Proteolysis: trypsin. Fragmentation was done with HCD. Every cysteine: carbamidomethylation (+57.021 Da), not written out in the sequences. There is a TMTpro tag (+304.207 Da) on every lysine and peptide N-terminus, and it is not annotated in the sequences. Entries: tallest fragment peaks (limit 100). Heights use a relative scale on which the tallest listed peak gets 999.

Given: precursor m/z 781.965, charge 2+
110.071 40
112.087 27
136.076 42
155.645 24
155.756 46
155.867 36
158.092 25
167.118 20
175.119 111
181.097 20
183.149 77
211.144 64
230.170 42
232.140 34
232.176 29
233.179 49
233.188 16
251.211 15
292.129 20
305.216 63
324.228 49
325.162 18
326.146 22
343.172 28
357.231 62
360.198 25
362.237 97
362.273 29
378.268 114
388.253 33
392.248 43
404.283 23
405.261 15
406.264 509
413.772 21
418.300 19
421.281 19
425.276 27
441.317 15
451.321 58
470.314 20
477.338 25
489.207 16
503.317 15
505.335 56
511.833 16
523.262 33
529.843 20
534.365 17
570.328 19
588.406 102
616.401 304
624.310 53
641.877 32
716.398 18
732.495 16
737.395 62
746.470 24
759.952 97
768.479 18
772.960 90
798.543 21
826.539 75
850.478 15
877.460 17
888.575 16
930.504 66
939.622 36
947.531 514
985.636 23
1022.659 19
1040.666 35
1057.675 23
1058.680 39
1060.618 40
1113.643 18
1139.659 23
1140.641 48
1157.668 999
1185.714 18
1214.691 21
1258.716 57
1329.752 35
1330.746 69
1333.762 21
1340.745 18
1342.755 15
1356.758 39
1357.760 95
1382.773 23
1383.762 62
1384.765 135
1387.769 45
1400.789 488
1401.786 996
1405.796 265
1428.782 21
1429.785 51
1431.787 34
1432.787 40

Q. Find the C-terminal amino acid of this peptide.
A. Arginine, R.

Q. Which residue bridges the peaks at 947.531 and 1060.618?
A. Gap 113.087: leucine or isoleucine (L/I), residue mass 113.084.

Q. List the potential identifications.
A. TPIPILTYQGR (secure, 99%)

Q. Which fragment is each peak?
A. 112.087 [imm R-NH3], 136.076 [imm Y], 158.092 [y1-NH3], 175.119 [y1], 183.149 [int. PI-CO], 211.144 [int. PI], 232.140 [y2], 292.129 [int. YQ], 305.216 [cleaved tag], 324.228 [int. IPI], 343.172 [y3-NH3], 360.198 [y3], 378.268 [a1], 406.264 [b1], 421.281 [int. PIPI], 425.276 [int. PILT], 503.317 [b2], 523.262 [y4], 534.365 [int. PIPIL], 570.328 [y10-H2O(2+)], 588.406 [a3], 616.401 [b3], 624.310 [y5], 716.398 [int. PILTYQ], 737.395 [y6], 772.960 [precursor-H2O(2+)], 798.543 [a5], 826.539 [b5], 850.478 [y7], 930.504 [y8-NH3], 939.622 [b6], 947.531 [y8], 1022.659 [b7-H2O], 1040.666 [b7], 1060.618 [y9], 1139.659 [y10-H2O], 1140.641 [y10-NH3], 1157.668 [y10], 1185.714 [b8-H2O]

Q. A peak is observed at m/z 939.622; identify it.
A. What appears at m/z 939.622 is b6, namely the first 6 residues (TPIPIL), charge 1+.

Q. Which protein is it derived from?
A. D-glutamate cyclase, mitochondrial (Dglucy, Q8BH86), residues 399 to 409.

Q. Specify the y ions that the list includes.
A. y1, y2, y3, y4, y5, y6, y7, y8, y9 and y10.